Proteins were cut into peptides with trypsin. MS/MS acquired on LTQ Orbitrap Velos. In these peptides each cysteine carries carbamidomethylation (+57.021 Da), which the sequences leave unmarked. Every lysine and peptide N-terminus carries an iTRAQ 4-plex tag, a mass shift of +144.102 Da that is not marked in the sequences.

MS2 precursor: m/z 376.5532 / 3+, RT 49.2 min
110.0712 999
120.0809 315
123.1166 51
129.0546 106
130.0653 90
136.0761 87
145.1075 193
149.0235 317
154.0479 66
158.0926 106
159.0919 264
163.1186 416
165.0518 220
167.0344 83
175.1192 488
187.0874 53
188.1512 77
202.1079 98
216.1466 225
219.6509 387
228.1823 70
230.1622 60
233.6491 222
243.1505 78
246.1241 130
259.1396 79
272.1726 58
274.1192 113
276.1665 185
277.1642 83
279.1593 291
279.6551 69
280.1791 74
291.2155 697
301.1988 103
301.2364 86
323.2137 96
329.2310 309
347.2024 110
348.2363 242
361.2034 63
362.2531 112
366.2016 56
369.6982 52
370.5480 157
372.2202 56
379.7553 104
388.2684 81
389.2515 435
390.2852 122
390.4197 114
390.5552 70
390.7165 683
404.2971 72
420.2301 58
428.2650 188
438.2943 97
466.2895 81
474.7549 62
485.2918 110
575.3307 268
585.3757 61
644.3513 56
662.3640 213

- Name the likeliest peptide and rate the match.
  AIHSWLTR
Confidence: confident, 99%

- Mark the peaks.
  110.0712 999 immonium H
120.0809 315 unassigned
123.1166 51 unassigned
129.0546 106 unassigned
130.0653 90 unassigned
136.0761 87 unassigned
145.1075 193 whole tag
149.0235 317 unassigned
154.0479 66 unassigned
158.0926 106 y1-NH3
159.0919 264 immonium W
163.1186 416 unassigned
165.0518 220 unassigned
167.0344 83 unassigned
175.1192 488 y1
187.0874 53 unassigned
188.1512 77 a1
202.1079 98 unassigned
216.1466 225 b1
219.6509 387 unassigned
228.1823 70 unassigned
230.1622 60 unassigned
233.6491 222 b3++
243.1505 78 unassigned
246.1241 130 SW-CO internal
259.1396 79 y2-NH3
272.1726 58 unassigned
274.1192 113 SW internal
276.1665 185 y2
277.1642 83 b4++
279.1593 291 unassigned
279.6551 69 y4-NH3++
280.1791 74 unassigned
291.2155 697 unassigned
301.1988 103 unassigned
301.2364 86 a2
323.2137 96 unassigned
329.2310 309 b2
347.2024 110 unassigned
348.2363 242 unassigned
361.2034 63 b5-H2O++
362.2531 112 unassigned
366.2016 56 unassigned
369.6982 52 unassigned
370.5480 157 precursor-H2O+++
372.2202 56 y3-NH3
379.7553 104 unassigned
388.2684 81 unassigned
389.2515 435 y3
390.2852 122 unassigned
390.4197 114 unassigned
390.5552 70 unassigned
390.7165 683 unassigned
404.2971 72 unassigned
420.2301 58 unassigned
428.2650 188 unassigned
438.2943 97 a3
466.2895 81 b3
474.7549 62 unassigned
485.2918 110 unassigned
575.3307 268 y4
585.3757 61 unassigned
644.3513 56 y5-H2O
662.3640 213 y5

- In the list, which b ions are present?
  b1, b2, b3 and b4.

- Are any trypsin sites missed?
  No.